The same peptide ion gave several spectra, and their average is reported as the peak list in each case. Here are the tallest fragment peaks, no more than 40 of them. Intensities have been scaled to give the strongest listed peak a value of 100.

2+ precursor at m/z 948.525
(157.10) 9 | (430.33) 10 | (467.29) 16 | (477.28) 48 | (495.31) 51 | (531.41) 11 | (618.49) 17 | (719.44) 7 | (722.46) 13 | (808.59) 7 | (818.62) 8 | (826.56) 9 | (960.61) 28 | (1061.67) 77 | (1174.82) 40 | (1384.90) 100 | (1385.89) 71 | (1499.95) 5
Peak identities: y4 (430.33), y5 +T (531.41), y6 +S (618.49), y10 (960.61), y11 +T (1061.67), y12 +L (1174.82), y14 +PL (1384.90), b2 +VG (157.10), b8 (722.46), b6-NH3 (495.31), b9-NH3 (818.62), y14 iso1 (1385.89)
Candidate: VGGPSNPLLTDGGLSTVIAK, 0.90
PTMs: none | Order not shown by the fragments: V1-G2, G3-N6, P7-L8, D11-L14, V17-K20

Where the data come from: Derived from Zea mays. Dissociation method: HCD. Fragment tolerance: 0.5 m/z.